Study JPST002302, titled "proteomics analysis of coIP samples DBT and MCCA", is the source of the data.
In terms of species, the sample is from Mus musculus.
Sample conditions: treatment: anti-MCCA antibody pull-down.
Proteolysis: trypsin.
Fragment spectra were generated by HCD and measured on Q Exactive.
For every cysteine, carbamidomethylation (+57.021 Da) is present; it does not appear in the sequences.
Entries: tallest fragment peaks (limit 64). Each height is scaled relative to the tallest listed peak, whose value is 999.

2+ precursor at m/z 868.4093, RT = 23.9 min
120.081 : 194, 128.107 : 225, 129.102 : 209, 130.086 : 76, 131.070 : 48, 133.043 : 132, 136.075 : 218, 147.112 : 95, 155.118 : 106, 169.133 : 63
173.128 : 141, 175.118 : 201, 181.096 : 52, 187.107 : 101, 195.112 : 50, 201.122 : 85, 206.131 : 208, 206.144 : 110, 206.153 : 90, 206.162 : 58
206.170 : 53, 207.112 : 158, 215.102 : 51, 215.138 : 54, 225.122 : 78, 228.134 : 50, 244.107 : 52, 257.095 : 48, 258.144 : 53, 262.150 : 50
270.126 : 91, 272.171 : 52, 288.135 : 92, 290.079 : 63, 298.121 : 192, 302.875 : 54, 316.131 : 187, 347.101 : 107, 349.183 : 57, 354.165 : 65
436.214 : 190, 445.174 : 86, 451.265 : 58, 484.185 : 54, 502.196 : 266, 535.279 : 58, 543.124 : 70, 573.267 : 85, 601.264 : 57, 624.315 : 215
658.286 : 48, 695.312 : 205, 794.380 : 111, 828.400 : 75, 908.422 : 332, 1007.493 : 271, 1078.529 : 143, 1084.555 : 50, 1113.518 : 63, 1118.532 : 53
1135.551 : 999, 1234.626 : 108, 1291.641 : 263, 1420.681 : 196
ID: (+42.01)-LCEGVGAVNVCVSSSR
Estimated probability: 85%
PTMs: acetylation on the N-terminus
Molecular formula: C69H118N22O26S2
Mass error: +0.7 ppm
Intensity explained: 61%
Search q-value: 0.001
Observed mass: 1734.804 Da
Fragment matches:
120.081 : 194 (n/a), 128.107 : 225 (a1), 129.102 : 209 (n/a), 130.086 : 76 (n/a), 131.070 : 48 (n/a), 133.043 : 132 (Imm-C(cam)), 136.075 : 218 (n/a), 147.112 : 95 (n/a), 155.118 : 106 (n/a), 169.133 : 63 (n/a)
173.128 : 141 (n/a), 175.118 : 201 (y1), 181.096 : 52 (n/a), 187.107 : 101 (internal VS), 195.112 : 50 (n/a), 201.122 : 85 (n/a), 206.131 : 208 (n/a), 206.144 : 110 (n/a), 206.153 : 90 (n/a), 206.162 : 58 (n/a)
206.170 : 53 (n/a), 207.112 : 158 (n/a), 215.102 : 51 (n/a), 215.138 : 54 (n/a), 225.122 : 78 (n/a), 228.134 : 50 (internal VGA), 244.107 : 52 (n/a), 257.095 : 48 (n/a), 258.144 : 53 (n/a), 262.150 : 50 (y2)
270.126 : 91 (n/a), 272.171 : 52 (n/a), 288.135 : 92 (a2), 290.079 : 63 (internal CE), 298.121 : 192 (b2-H2O), 302.875 : 54 (n/a), 316.131 : 187 (b2), 347.101 : 107 (internal CEG), 349.183 : 57 (y3), 354.165 : 65 (n/a)
436.214 : 190 (y4), 445.174 : 86 (b3), 451.265 : 58 (n/a), 484.185 : 54 (b4-H2O), 502.196 : 266 (b4), 535.279 : 58 (y5), 543.124 : 70 (n/a), 573.267 : 85 (a5), 601.264 : 57 (b5), 624.315 : 215 (n/a)
658.286 : 48 (b6), 695.312 : 205 (y6), 794.380 : 111 (y7), 828.400 : 75 (n/a), 908.422 : 332 (y8), 1007.493 : 271 (y9), 1078.529 : 143 (y10), 1084.555 : 50 (n/a), 1113.518 : 63 (n/a), 1118.532 : 53 (y11-NH3)
1135.551 : 999 (y11), 1234.626 : 108 (y12), 1291.641 : 263 (y13), 1420.681 : 196 (y14)